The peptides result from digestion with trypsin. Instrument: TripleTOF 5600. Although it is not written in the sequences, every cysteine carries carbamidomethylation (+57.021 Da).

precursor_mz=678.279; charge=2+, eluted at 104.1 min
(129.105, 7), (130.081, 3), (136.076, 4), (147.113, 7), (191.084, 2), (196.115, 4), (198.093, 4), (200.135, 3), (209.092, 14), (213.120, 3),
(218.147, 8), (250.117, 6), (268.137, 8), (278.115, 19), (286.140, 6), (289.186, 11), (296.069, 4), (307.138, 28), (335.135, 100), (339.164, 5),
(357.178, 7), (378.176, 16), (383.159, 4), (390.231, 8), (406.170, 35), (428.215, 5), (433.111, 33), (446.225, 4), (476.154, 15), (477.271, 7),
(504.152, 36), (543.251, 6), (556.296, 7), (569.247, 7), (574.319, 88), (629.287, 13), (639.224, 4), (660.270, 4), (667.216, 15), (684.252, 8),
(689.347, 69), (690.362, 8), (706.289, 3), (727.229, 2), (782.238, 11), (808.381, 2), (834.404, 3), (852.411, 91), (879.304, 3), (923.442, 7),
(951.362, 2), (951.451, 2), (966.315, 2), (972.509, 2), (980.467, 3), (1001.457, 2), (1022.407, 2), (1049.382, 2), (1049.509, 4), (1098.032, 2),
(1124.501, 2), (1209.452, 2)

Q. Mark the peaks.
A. y1 +K (147.113) | y2 +A (218.147) | y3 +A (289.186) | y4 +T (390.231) | y5 +S (477.271) | y6 +P (574.319) | y7 +D (689.347) | y8 +Y (852.411) | y9 +A (923.442) | y10 +G (980.467) | b2 +(pyro)-QP (209.092) | b4 +S(ph)G (433.111) | b5 +A (504.152) | b6 +Y (667.216) | b7 +D (782.238) | b8 +P (879.304) | b9 +S (966.315) | b12 +TAA (1209.452) | y8-H2O (834.404) | y11-H3PO4 (1049.509) | b2-H2O (191.084) | b3-H3PO4 (278.115) | b4-H3PO4 (335.135) | b5-H3PO4 (406.170) | b7-H3PO4 (684.252) | a5 (476.154) | precursor-H3PO4++ (629.287) | PST internal (286.140) | PSTA internal (357.178) | PSTAA internal (428.215) | imm Y (136.076)

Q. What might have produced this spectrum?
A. (pyro)-QPS(ph)GAYDPSTAAK (high, 99%)